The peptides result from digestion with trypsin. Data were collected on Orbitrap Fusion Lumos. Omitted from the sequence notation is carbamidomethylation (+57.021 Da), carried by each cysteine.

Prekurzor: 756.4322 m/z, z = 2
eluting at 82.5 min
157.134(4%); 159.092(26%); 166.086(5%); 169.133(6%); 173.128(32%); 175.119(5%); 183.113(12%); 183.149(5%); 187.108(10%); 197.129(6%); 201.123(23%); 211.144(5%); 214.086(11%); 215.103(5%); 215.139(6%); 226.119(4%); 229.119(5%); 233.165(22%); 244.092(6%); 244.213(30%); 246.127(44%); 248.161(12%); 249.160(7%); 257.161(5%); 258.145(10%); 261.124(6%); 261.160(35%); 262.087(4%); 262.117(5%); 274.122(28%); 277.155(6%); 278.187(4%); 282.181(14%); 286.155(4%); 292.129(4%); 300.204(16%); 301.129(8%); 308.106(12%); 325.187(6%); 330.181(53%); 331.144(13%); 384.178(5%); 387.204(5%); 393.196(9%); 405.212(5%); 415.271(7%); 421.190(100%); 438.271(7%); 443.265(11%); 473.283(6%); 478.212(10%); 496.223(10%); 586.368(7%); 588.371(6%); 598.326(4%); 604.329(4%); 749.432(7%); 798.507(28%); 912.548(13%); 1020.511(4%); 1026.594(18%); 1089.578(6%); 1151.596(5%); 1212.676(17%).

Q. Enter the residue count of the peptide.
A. 13 amino acid residues.

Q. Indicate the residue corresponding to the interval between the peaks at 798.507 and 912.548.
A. The residue matching the gap of 114.041 is asparagine (N), residue mass 114.043.

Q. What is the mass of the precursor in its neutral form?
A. Applying (m/z − 1.00728) × 2 yields 1510.850 Da.

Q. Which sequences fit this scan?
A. ISVWNNPLNLITK, probability 0.99

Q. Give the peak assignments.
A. 248.161 is y2, 588.371 is y5, 798.507 is y7, 912.548 is y8, 1026.594 is y9, 1212.676 is y10, 201.123 is b2, 598.326 is y10-NH3++, 183.113 is b2-H2O, 282.181 is b3-H2O, 173.128 is a2, 325.187 is internal-NPL, 438.271 is internal-PLNL, 159.092 is W immonium

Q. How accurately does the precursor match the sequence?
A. -0.6 ppm, based on a calculated m/z of 756.4327.

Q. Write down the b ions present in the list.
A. b2.

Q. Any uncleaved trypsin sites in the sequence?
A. Missed sites: 0.